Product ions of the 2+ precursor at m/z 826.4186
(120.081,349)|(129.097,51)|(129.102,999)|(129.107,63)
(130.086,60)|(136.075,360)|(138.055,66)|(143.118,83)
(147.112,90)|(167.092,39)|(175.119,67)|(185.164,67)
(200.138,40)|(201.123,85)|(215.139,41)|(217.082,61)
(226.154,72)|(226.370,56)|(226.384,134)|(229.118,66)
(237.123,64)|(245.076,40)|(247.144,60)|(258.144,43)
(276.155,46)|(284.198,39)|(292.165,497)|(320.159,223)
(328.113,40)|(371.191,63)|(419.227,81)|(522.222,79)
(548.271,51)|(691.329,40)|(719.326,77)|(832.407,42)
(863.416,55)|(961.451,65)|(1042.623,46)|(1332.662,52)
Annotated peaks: y1 at 147.112, y2 at 276.155, y4 at 522.222, y7 at 863.416, y11 at 1332.662, b2 at 320.159, b3 at 419.227, b4 at 548.271, y1-NH3 at 130.086, y2-H2O at 258.144, a1 at 129.102, a2 at 292.165, internal-VE-CO at 201.123, internal-DE-CO at 217.082, internal-VE at 229.118, internal-DE at 245.076, internal-ELQ at 371.191, imm(Y) at 136.075
Proposed sequence: [+57.0215]-VYVELQELVMDEK
Confidence in the match: 70%
Next best: other 30%

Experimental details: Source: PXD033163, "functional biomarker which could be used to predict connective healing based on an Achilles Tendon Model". The sample was obtained from Homo sapiens. Proteins were subjected to digestion with trypsin. Ion dissociation was performed by HCD.